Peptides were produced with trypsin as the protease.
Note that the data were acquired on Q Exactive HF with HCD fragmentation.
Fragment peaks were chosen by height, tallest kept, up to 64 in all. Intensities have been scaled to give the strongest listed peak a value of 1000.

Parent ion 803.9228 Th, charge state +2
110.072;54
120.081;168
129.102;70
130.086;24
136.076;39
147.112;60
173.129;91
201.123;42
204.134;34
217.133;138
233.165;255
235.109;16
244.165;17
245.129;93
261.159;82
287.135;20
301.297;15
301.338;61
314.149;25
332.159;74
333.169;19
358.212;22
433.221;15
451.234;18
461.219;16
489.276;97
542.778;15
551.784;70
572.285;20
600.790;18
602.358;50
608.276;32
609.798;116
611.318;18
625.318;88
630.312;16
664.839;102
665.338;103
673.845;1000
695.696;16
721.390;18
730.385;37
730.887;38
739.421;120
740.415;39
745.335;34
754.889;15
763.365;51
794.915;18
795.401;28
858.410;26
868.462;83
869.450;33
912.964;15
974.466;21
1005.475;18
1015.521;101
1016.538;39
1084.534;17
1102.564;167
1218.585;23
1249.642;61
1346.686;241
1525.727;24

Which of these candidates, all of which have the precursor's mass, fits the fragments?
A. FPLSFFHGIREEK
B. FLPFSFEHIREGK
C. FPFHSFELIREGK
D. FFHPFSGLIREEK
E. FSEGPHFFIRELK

Result: B, FLPFSFEHIREGK. Matched fragment ions of the b and y series: 8 for A, 17 for B, 8 for C, 3 for D and 5 for E.

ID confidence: very high, 99%
Assignments:
110.07 → immonium H
120.08 → immonium F
129.10 → y1-H2O
130.09 → y1-NH3
147.11 → y1
204.13 → y2
217.13 → int. PF-CO
233.17 → a2
235.11 → int. FS
245.13 → int. PF
261.16 → b2
314.15 → int. PFS-H2O
332.16 → int. PFS
358.21 → b3
489.28 → y4
542.78 → y9-H2O^2
551.78 → y9^2
602.36 → y5
625.32 → y10^2
664.84 → y11-H2O^2
665.34 → y11-NH3^2
673.85 → y11^2
721.39 → y12-H2O^2
730.39 → y12^2
730.89 → y12^2 isotope
739.42 → y6
794.92 → prec-H2O^2
795.40 → prec-NH3^2
868.46 → y7
1005.48 → b8
1015.52 → y8
1102.56 → y9
1249.64 → y10
1346.69 → y11